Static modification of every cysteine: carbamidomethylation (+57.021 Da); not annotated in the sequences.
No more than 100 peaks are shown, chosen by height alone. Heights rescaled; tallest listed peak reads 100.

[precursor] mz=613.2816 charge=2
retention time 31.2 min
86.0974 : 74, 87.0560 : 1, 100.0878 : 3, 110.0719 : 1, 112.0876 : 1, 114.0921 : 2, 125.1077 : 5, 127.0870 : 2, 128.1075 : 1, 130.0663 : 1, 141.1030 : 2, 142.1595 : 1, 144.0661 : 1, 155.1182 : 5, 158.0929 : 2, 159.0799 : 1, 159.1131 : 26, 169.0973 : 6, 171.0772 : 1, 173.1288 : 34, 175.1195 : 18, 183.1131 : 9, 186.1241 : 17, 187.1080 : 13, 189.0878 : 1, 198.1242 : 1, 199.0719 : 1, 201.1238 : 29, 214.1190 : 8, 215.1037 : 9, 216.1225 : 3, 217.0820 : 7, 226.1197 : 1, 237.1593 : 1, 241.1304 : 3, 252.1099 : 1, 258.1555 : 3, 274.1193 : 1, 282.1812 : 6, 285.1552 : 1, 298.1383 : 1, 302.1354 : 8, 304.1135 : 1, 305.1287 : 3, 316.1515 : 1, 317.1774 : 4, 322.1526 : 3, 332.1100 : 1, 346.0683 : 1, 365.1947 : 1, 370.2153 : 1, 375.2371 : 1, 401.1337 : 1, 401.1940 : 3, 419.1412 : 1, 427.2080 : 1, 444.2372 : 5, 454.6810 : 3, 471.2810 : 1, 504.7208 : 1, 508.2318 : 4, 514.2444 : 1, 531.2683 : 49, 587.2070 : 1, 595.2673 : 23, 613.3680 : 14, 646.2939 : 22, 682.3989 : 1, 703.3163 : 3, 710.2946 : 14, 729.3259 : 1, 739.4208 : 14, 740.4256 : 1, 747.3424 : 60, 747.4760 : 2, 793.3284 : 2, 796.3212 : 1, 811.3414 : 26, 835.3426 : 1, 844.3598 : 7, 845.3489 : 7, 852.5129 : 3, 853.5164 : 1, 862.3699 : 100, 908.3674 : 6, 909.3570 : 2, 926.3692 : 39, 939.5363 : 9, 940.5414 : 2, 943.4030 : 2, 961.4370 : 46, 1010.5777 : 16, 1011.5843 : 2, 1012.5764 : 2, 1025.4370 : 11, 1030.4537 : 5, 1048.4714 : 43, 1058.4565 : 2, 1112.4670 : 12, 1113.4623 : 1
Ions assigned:
m/z 175.12: y1
m/z 322.15: y2
m/z 508.23: y3
m/z 595.27: y4
m/z 710.29: y5
m/z 811.34: y6
m/z 926.37: y7
m/z 1025.44: y8
m/z 1112.47: y9
m/z 201.12: b2
m/z 158.09: y1-NH3
m/z 258.16: y2-CH4SO
m/z 305.13: y2-NH3
m/z 444.24: y3-CH4SO
m/z 531.27: y4-CH4SO
m/z 646.29: y5-CH4SO
m/z 747.34: y6-CH4SO
m/z 793.33: y6-H2O
m/z 862.37: y7-CH4SO
m/z 454.68: y7-H2O^2
m/z 961.44: y8-CH4SO
m/z 1048.47: y9-CH4SO
m/z 183.11: b2-H2O
m/z 282.18: b3-H2O
m/z 173.13: a2
m/z 298.14: VDT-H2O internal
m/z 302.14: SVD internal
m/z 304.11: TDS internal
m/z 316.15: VDT internal
m/z 332.11: DTD internal
m/z 419.14: DTDS internal
m/z 86.10: imm L/I
m/z 112.09: imm R-NH3
m/z 1113.46: y9 isotope
Best match: LSVDTDSWM[Oxidation]R
Confidence: 0.99
Chemical formula: C51H80N14O19S | Mass error: +3.4 ppm | Backbone bonds with an ion: 9 of 9 | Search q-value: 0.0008

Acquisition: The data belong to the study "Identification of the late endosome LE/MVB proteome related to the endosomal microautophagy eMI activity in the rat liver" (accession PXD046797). Sample organism: Rattus norvegicus. The sample: material: liver subcellular fraction; extract: co-immunoprecipitation. The protease used was trypsin.